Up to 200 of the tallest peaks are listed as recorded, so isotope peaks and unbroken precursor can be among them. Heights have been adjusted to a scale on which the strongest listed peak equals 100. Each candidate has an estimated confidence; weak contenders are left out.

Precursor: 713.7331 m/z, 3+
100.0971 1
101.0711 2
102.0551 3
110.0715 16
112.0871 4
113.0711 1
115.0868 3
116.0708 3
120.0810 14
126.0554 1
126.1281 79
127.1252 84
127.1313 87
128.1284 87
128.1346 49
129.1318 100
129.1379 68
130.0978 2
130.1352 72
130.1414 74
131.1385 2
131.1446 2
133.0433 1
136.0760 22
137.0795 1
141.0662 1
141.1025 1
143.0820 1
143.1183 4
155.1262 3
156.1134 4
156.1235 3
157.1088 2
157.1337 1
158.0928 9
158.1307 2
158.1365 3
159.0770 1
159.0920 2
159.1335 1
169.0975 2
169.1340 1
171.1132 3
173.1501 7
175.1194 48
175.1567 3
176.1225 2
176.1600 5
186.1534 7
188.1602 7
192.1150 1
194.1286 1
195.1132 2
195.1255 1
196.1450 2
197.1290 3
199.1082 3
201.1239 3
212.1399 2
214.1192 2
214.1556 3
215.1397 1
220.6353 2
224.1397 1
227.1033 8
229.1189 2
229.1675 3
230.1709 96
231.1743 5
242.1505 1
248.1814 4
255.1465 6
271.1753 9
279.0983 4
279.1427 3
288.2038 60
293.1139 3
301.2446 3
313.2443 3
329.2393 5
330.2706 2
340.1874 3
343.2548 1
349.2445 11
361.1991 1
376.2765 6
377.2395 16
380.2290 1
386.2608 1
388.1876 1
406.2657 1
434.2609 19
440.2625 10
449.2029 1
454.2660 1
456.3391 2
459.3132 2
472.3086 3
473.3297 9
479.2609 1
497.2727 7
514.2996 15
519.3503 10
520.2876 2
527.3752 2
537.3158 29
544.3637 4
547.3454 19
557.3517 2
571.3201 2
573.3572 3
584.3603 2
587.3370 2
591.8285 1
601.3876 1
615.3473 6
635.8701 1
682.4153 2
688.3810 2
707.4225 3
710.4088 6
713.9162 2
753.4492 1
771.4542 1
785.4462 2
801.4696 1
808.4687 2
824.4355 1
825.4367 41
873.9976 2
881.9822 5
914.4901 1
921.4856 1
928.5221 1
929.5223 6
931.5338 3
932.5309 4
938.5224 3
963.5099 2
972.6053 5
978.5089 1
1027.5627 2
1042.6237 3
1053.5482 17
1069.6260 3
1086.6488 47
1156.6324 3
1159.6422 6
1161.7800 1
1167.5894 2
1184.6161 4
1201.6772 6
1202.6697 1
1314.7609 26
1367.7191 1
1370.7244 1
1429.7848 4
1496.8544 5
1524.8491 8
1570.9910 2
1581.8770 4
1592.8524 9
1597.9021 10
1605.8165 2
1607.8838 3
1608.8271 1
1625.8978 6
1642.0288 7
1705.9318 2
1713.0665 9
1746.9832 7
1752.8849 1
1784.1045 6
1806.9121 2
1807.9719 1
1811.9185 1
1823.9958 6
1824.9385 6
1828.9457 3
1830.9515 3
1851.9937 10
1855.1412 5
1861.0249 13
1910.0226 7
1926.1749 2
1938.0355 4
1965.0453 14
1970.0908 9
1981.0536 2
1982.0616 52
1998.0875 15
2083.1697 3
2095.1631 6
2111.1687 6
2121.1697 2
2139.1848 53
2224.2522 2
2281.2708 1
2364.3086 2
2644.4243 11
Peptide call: [TMT6plex]-FGIYDIDNK[TMT6plex]TPELR (0.99)
PTMs: a TMT 6/10/11-plex tag on the N-terminus and a TMT 6/10/11-plex tag on K9; Formula: C92[13C]8H157N21[15N]2O28; Share of listed intensity explained: 74%; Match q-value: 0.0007; From protein: Copine-1 (CPNE1, Q99829); Order not fixed by the main ion series: P11-E12
Peak labels: y1 175.1194, y2 288.2038, y4 514.2996, y5 615.3473, y6 972.6053, y7 1086.6488, y8 1201.6772, y9 1314.7609, y10 1429.7848, y11 1592.8524, y12 1705.9318, y13++ 881.9822, b1 377.2395, b2 434.2609, b3 547.3454, b4 710.4088, b5 825.4367, b6 938.5224, b7 1053.5482, b8 1167.5894, b9 1524.8491, b10 1625.8978, b12 1851.9937, y1-H2O 157.1088, y1-NH3 158.0928, y2-NH3 271.1753, y4-NH3 497.2727, y7-NH3 1069.6260, b10-H2O 1607.8838, a1 349.2445, a2 406.2657, a3 519.3503, a4 682.4153, a9 1496.8544, a10 1597.9021, a12 1823.9958, precursor 2139.1848, internal-GI-CO 143.1183, internal-GI 171.1132, internal-TP 199.1082, internal-DI-CO 201.1239, internal-PE 227.1033, internal-DI 229.1189, internal-YD 279.0983, internal-PEL 340.1874, internal-GIYD 449.2029, internal-K[TMT6plex]T 459.3132, internal-NK[TMT6plex] 472.3086, internal-NK[TMT6plex]T 573.3572, internal-DNK[TMT6plex] 587.3370, internal-DNK[TMT6plex]T 688.3810, imm. E 102.0551, imm. R-NH3 112.0871, imm. F 120.0810, imm. Y 136.0760, tag ion 230.1709, tag reporter 126.1281, tag reporter 127.1252, tag reporter 127.1313, tag reporter 128.1284, tag reporter 128.1346, tag reporter 129.1318, tag reporter 129.1379, tag reporter 130.1352, tag reporter 130.1414, tag reporter 131.1385, tag reporter 131.1446, imm. Y isotope 137.0795, y1 isotope 176.1225, tag ion isotope 231.1743

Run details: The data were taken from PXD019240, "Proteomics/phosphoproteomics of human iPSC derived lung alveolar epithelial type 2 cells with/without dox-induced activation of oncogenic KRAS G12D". Species sampled: Homo sapiens. Sample details: strain: iPSC line with NKX2-1 GFP and SFTPC tdTomato reporters; material: iPSC-derived alveolar epithelial type 2 cells; genotype: doxycycline-inducible KRAS G12D in AAVS1; extract: whole proteome; tmt mix: doxycycline vs vehicle. Digestion was done with trypsin. For these measurements the instrument was Q Exactive HF-X. Peaks come from MaxQuant's processed lists, in which most multiply charged fragments are given as 1+.